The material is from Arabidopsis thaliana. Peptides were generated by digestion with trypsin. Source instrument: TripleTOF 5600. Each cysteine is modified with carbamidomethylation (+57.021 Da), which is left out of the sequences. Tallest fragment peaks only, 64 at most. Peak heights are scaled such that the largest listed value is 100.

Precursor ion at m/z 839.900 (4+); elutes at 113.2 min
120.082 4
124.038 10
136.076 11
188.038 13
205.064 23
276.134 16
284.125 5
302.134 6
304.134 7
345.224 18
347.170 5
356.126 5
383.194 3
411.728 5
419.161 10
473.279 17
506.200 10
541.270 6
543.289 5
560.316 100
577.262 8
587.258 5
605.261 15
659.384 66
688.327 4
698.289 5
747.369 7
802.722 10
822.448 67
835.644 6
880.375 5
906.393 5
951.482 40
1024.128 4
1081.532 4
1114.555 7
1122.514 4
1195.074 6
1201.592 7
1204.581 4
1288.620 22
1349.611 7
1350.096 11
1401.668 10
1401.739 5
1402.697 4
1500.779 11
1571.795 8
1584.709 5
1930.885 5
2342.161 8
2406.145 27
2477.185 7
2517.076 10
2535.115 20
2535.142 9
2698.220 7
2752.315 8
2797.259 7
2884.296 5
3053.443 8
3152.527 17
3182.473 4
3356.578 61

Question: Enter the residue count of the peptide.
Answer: 31 residues.

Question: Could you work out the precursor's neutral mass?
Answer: Taking the proton mass 1.00728 off the m/z and then multiplying by 4 gives 3355.571 Da.

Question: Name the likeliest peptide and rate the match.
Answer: GM[Oxidation]VDSVFQAPM[Oxidation]GTGTHHAVLSSYEYVSQGLR
How sure: 99%

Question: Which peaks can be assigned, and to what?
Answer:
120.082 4 F immonium
124.038 10 unassigned
136.076 11 Y immonium
188.038 13 unassigned
205.064 23 b2
276.134 16 a3
284.125 5 internal VDS-H2O
302.134 6 internal VDS
304.134 7 b3
345.224 18 y3
347.170 5 internal FQA
356.126 5 unassigned
383.194 3 unassigned
411.728 5 y7^2+
419.161 10 b4
473.279 17 y4
506.200 10 b5
541.270 6 unassigned
543.289 5 y5-NH3
560.316 100 y5
577.262 8 a6
587.258 5 b6-H2O
605.261 15 b6
659.384 66 y6
688.327 4 b7-CH4SO
698.289 5 unassigned
747.369 7 unassigned
802.722 10 y22^3+
822.448 67 y7
835.644 6 precursor-NH3^4+
880.375 5 b8
906.393 5 unassigned
951.482 40 y8
1024.128 4 unassigned
1081.532 4 y20^2+
1114.555 7 y9
1122.514 4 unassigned
1195.074 6 y22-NH3^2+
1201.592 7 y10
1204.581 4 unassigned
1288.620 22 y11
1349.611 7 b25^2+
1350.096 11 unassigned
1401.668 10 unassigned
1401.739 5 unassigned
1402.697 4 unassigned
1500.779 11 y13
1571.795 8 y14
1584.709 5 b16-CH4SO
1930.885 5 unassigned
2342.161 8 y22-CH4SO
2406.145 27 y22
2477.185 7 y23
2517.076 10 unassigned
2535.115 20 b24
2535.142 9 unassigned
2698.220 7 b25
2752.315 8 y25
2797.259 7 b26
2884.296 5 b27
3053.443 8 y28
3152.527 17 y29
3182.473 4 b30
3356.578 61 precursor

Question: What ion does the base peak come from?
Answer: m/z 560.316 represents y5, namely the last 5 residues (SQGLR), charge 1+.